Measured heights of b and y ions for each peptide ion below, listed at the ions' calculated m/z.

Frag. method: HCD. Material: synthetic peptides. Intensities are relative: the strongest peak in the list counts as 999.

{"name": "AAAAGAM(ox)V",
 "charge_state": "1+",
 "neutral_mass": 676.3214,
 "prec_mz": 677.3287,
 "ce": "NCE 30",
 "data": [[214.119, 150, "b3"], [265.122, 999, "y2"], [285.156, 120, "b4"], [336.159, 440, "y3"], [342.177, 500, "b5"], [393.180, 779, "y4"], [413.214, 979, "b6"], [464.217, 919, "y5"], [535.254, 629, "y6"], [560.250, 769, "b7"]]}

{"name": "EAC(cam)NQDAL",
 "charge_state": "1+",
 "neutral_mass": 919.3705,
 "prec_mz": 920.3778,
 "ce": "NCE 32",
 "data": [[132.102, 119, "y1"], [201.087, 262, "b2"], [361.118, 999, "b3"], [446.225, 143, "y4"], [475.161, 666, "b4"], [603.219, 452, "b5"], [718.246, 333, "b6"], [789.283, 262, "b7"]]}

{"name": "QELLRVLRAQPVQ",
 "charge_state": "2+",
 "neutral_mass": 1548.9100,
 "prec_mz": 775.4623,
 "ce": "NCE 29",
 "data": [[147.076, 371, "y1"], [246.145, 57, "y2"], [258.108, 200, "b2"], [343.198, 714, "y3"], [371.193, 114, "b3"], [471.256, 57, "y4"], [504.819, 86, "b8^2"], [533.828, 57, "y9^2"], [540.338, 143, "b9^2"], [590.370, 171, "y10^2"], [604.367, 428, "b10^2"], [640.378, 86, "b5"], [646.912, 999, "y11^2"], [652.893, 57, "b11^2"], [698.394, 86, "y6"], [702.428, 571, "b12^2"], [711.433, 771, "y12^2"], [739.446, 86, "b6"], [811.478, 143, "y7"], [852.530, 86, "b7"], [910.547, 200, "y8"], [1008.631, 57, "b8"], [1079.668, 57, "b9"]]}

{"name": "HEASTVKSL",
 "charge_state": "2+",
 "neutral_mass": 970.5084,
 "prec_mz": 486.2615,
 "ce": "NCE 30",
 "data": [[110.071, 579, "imm H"], [132.102, 110, "y1"], [219.134, 579, "y2"], [267.109, 659, "b2"], [338.146, 150, "b3"], [347.229, 400, "y3"], [377.198, 80, "b7^2"], [420.714, 709, "b8^2"], [425.178, 80, "b4"], [446.297, 40, "y4"], [526.226, 270, "b5"], [625.294, 999, "b6"], [634.377, 50, "y6"], [705.414, 290, "y7"], [753.389, 320, "b7"], [834.457, 220, "y8"]]}

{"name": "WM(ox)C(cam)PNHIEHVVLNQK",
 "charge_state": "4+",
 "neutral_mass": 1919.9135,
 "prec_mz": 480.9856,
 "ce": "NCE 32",
 "data": [[147.113, 160, "y1"], [195.111, 20, "y3^2"], [251.653, 10, "y4^2"], [275.171, 160, "y2"], [301.187, 30, "y5^2"], [334.122, 130, "b2"], [350.721, 30, "y6^2"], [389.214, 420, "y3"], [406.231, 70, "y10^3"], [407.836, 50, "b9^3"], [419.251, 150, "y7^2"], [421.657, 40, "b6^2"], [444.246, 20, "y11^3"], [476.597, 160, "y12^3"], [478.199, 20, "b7^2"], [483.772, 60, "y8^2"], [494.153, 70, "b3"], [502.298, 979, "y4"], [529.940, 200, "y13^3"], [540.314, 110, "y9^2"], [542.721, 40, "b8^2"], [549.590, 20, "b13^3"], [578.952, 180, "y14^3"], [601.367, 999, "y5"], [608.844, 180, "y10^2"], [611.250, 380, "b9^2"], [660.784, 100, "b10^2"], [665.865, 60, "y11^2"], [700.435, 240, "y6"], [705.248, 20, "b5"], [710.318, 40, "b11^2"], [714.391, 569, "y12^2"], [794.407, 40, "y13^2"], [837.494, 80, "y7"], [842.307, 20, "b6"], [955.391, 30, "b7"], [966.537, 90, "y8"], [1079.621, 40, "y9"], [1084.434, 80, "b8"], [1216.680, 10, "y10"]]}

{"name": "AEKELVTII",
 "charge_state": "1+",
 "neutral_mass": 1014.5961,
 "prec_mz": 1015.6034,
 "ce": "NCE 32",
 "data": [[201.087, 80, "b2"], [329.182, 320, "b3"], [458.225, 929, "b4"], [571.309, 999, "b5"], [670.377, 969, "b6"], [771.425, 430, "b7"], [884.509, 410, "b8"]]}

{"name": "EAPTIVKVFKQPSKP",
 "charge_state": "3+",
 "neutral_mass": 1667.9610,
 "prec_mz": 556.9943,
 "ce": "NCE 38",
 "data": [[116.071, 999, "y1"], [201.087, 130, "b2"], [214.629, 20, "y4^2"], [244.166, 130, "y2"], [331.198, 60, "y3"], [428.250, 280, "y4"], [529.821, 70, "y9^2"], [556.309, 30, "y5"], [579.356, 60, "y10^2"], [635.898, 70, "y11^2"], [684.404, 60, "y6"], [686.422, 170, "y12^2"], [734.948, 60, "y13^2"], [831.472, 100, "y7"], [930.541, 90, "y8"], [1058.636, 80, "y9"], [1157.704, 30, "y10"]]}

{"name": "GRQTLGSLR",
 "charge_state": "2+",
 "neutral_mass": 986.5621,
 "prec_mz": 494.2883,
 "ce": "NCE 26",
 "data": [[175.119, 999, "y1"], [214.130, 500, "b2"], [342.188, 80, "b3"], [432.257, 480, "y4"], [465.778, 70, "y8^2"], [545.341, 260, "y5"], [556.320, 260, "b5"], [613.342, 210, "b6"], [646.388, 420, "y6"], [700.374, 400, "b7"], [774.447, 819, "y7"], [813.458, 959, "b8"]]}